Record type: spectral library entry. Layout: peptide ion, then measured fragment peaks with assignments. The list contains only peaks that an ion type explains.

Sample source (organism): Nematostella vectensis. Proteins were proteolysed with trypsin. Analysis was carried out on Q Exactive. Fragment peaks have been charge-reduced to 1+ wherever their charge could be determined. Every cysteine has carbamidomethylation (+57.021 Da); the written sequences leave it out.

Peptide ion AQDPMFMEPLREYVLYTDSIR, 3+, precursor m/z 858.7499
183.077, 61 = b2-17
200.103, 83 = b2
227.103, 11 = int EP
229.100, 18 = int PM
244.093, 13 = int QD
288.205, 19 = y2
298.103, 51 = b3-17
315.130, 23 = b3
375.237, 71 = y3
754.373, 21 = y6
966.530, 19 = y8
1624.870, 127 = y13
1884.939, 199 = y15
2031.999, 150 = y16
2163.060, 83 = y17
2260.112, 1000 = y18
2375.135, 417 = y19
Estimated confidence: 0.99